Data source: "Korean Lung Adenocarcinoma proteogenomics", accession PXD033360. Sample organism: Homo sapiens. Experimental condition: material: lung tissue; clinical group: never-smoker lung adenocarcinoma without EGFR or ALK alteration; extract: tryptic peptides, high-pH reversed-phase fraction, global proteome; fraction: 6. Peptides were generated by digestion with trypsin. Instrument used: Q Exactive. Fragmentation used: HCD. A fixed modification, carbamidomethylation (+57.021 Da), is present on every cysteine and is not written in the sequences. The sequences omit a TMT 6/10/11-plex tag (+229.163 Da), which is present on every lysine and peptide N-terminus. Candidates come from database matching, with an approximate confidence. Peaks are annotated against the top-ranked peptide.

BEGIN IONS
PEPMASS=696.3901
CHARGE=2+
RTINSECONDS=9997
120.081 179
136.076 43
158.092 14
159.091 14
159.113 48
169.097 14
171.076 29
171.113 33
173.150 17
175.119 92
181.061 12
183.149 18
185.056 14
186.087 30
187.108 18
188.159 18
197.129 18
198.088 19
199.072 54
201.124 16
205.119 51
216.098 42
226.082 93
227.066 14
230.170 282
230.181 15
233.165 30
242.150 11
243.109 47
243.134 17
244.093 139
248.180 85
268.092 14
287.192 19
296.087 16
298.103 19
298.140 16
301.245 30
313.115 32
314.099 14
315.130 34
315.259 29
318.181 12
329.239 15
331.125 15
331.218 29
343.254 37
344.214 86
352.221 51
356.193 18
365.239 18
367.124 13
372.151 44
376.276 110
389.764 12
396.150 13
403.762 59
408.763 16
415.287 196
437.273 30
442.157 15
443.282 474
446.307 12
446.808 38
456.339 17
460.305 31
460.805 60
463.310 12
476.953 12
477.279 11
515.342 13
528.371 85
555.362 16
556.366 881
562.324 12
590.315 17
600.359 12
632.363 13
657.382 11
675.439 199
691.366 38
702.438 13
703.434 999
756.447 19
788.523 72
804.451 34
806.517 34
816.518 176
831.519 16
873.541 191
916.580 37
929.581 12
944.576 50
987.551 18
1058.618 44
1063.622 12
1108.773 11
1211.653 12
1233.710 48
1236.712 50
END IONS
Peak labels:
Imm-F 120.081
int. AN-CO 158.092
int. IG 171.113
int. AN 186.087
y2-H2O 187.108
y2 205.119
int. NE-CO 216.098
int. NE-H2O 226.082
intact tag 230.170
int. IGA 242.150
int. GAN 243.109
int. NE 244.093
b1 287.192
int. NES-H2O 313.115
int. ANE 315.130
int. FIG 318.181
int. NES 331.125
b2 344.214
int. IGAN 356.193
int. GANE 372.151
a3 415.287
b3 443.282
a4 528.371
b4 556.366
a5 675.439
b5 703.434
a6 788.523
b6 816.518
b7 873.541
a8 916.580
b8 944.576
b9 1058.618
Call: GGVLFIGANESV
How sure: 0.99
Elemental formula: C60[13C]4H103N14[15N]O19
Calculated mass: 1390.7659 Da
Mass error: -0.2 ppm
Explained intensity: 73%
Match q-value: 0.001
Protein match: Mannose-6-phosphate isomerase (MPI, P34949)
Protein's organism: Homo sapiens
Neutral mass: 1390.766 Da